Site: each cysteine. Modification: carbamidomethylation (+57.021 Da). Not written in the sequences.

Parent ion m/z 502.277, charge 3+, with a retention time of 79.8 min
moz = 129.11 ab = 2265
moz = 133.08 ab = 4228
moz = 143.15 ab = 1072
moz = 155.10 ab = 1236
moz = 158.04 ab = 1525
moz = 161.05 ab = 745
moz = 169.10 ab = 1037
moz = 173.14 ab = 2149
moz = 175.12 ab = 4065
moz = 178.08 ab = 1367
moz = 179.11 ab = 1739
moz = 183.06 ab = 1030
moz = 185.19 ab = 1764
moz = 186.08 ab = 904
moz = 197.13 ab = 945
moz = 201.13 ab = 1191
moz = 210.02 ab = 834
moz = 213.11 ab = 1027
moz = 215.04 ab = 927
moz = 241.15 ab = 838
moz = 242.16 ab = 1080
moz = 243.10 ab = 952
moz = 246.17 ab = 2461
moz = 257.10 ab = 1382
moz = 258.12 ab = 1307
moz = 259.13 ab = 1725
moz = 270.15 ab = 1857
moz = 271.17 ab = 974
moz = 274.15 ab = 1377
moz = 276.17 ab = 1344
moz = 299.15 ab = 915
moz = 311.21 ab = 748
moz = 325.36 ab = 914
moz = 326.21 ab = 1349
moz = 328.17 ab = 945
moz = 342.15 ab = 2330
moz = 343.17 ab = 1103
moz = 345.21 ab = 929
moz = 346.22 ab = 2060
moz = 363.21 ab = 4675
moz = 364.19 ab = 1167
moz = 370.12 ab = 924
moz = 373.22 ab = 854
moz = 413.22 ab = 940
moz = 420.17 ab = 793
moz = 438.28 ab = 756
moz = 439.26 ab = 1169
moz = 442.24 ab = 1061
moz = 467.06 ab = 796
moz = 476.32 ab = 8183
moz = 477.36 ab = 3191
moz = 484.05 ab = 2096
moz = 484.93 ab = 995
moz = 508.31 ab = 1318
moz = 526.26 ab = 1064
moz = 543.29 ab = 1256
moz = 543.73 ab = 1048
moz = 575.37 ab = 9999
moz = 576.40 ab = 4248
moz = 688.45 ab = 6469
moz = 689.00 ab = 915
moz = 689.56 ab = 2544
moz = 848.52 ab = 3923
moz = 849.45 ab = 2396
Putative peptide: AGAGLSSLCLVLSTR (0.99)
Bonds covered: 10 of 14; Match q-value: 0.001; Order not shown by the fragments: A1-G2, A3-G4, S6-L8
Fragment annotation: y(1) = 175.12; y(2) = 276.17; y(3) = 363.21; y(4) = 476.32; y(5) = 575.37; y(6) = 688.45; y(7) = 848.52; y(13) 2+ = 689.00; b(2) = 129.11; b(4) = 257.10; b(5) = 370.12; y(2)-NH3 = 259.13; y(3)-NH3 = 346.22; b(6)-H2O = 439.26; b(7)-H2O = 526.26; y(3)-H2O or y(6) 2+ = 345.21; y(3) M+1 = 364.19; y(4) M+1 = 477.36; y(5) M+1 = 576.40; y(7) M+1 = 849.45

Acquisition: Proteolysis was carried out with trypsin. Fragmentation technique: HCD. Fragment m/z values are accurate only to about 0.5.